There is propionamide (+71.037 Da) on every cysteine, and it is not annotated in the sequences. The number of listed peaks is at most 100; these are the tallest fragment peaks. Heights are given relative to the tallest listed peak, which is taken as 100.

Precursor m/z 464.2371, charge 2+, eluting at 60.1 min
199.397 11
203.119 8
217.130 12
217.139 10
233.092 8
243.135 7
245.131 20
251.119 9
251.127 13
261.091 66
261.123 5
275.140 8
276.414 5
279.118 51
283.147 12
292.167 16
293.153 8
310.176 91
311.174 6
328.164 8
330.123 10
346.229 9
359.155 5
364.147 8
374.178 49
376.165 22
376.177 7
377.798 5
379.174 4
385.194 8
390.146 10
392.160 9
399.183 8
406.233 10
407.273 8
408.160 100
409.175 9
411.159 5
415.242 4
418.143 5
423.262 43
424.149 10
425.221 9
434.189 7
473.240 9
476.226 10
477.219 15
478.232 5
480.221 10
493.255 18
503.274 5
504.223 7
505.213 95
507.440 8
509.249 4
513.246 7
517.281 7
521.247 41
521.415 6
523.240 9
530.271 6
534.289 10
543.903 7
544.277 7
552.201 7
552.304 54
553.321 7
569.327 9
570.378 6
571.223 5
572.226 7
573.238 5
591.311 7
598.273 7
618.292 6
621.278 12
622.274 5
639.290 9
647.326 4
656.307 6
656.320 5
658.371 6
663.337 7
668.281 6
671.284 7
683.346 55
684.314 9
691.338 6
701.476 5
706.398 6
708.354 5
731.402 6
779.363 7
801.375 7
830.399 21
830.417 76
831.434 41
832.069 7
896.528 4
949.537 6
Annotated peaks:
y2+ +YK: 310.18
y3+ +I: 423.26
y4+ +E: 552.30
y5+ +M: 683.35
y6+ +F: 830.42
b2+ +PF: 245.13
b3+ +M: 376.17
b4+ +E: 505.21
b5+ +I: 618.29
y2-H2O+: 292.17
y2-NH3+: 293.15
y3-NH3+: 406.23
y4-H2O+: 534.29
a2+: 217.13
a4+: 477.22
int(MEI): 374.18
int(FME): 408.16
int(FMEI): 521.25
Proposed peptides: {"PFMEIYK": 0.95}
Elemental formula: C45H66N8O11S
Precursor error: +2.7 ppm
Backbone bonds with an ion: 5 of 6
Protein match: Copine-6 (CPNE6, O95741)
Protein's organism: Homo sapiens
Neutral mass: 926.460 Da
Specificity: one end was not made by the enzyme
Order not fixed by the main ion series: Y6-K7

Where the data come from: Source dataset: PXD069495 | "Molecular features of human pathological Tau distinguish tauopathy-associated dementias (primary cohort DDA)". organism=Homo sapiens. Cortex homogenised, sarkosyl-insoluble fraction isolated by ultracentrifugation, FASP trypsin digestion with acrylamide alkylation, C18 desalting; nanoElute C18 90 min gradient on timsTOF Pro in DDA-PASEF mode. The sample: material: cerebral cortex; clinical group: chronic traumatic encephalopathy; extract: sarkosyl-insoluble fraction. The proteins had been digested by trypsin. MS instrument: timsTOF Pro.